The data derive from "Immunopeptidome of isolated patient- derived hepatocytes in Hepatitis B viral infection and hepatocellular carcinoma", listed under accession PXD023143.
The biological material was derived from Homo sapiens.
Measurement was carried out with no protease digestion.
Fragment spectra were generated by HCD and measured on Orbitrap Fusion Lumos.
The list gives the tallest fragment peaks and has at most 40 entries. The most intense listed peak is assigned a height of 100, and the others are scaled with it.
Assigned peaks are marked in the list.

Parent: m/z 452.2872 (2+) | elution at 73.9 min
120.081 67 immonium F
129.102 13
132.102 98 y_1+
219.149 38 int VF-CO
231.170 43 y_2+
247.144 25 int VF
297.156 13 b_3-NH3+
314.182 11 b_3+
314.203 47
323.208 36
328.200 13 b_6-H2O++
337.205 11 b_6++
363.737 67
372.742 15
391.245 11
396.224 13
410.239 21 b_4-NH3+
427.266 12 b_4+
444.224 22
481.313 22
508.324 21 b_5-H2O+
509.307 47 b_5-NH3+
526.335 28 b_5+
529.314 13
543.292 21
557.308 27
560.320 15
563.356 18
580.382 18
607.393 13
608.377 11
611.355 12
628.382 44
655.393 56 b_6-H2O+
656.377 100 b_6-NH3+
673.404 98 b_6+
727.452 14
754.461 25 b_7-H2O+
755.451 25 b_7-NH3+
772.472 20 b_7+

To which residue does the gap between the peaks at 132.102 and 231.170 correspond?
Here the gap is 99.068, a match for valine (V) with its residue mass of 99.068.

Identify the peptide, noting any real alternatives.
{"QGKIVFVL": "very high"}